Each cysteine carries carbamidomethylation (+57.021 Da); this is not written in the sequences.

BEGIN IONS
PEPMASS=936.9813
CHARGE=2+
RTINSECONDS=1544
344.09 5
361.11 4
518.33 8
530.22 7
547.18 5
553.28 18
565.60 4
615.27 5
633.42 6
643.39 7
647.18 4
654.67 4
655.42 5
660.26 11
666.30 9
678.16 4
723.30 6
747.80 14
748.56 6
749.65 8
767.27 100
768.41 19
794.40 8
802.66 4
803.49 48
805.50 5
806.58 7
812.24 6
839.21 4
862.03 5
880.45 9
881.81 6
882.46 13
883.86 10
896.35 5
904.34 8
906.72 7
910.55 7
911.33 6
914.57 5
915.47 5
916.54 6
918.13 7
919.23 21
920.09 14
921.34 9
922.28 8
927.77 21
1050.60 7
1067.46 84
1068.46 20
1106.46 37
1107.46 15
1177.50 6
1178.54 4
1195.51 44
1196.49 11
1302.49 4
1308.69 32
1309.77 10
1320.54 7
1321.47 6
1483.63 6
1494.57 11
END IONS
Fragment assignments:
- y6, 767.27
- y9, 1067.46
- y10, 1195.51
- b10, 1106.46
- y11, 1308.69
- precursor-H2O++, 927.77
- y9 isotope, 1068.46
- y6 isotope, 768.41
- y4, 553.28
- b10 isotope, 1107.46
- y13++, 747.80
- y7, 882.46
- b6-H2O, 660.26
- y13, 1494.57
- y10 isotope, 1196.49
- y11 isotope, 1309.77
- y5, 666.30
- b12, 1320.54
- y10-H2O, 1177.50
- b13, 1483.63
- b12 isotope, 1321.47
- b8-H2O, 916.54
- b5-H2O, 547.18
- b3-H2O, 361.11
- b12-H2O, 1302.49
- b6, 678.16
Peptide: SYQGELKKGDTIYNTR
Certainty: 99%
Next best: none in contention
Formula: C81H129N23O28
Share of listed intensity explained: 63%
Source protein: Elongation factor G, mitochondrial (GFM1, Q96RP9)
Protein positions: 373-388
Order not fixed by the main ion series: S1-Q3, G4-E5, K8-G9, N14-R16

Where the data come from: The sample material stems from Homo sapiens. The sample: material: cultured cells; health: colorectal cancer; mixed cell lines: SW480 (non-metastatic) and SW620 (metastatic). Peptides were generated by digestion with trypsin. Spectra from LTQ Orbitrap Velos. Expect fragment mass errors of up to 0.5 m/z.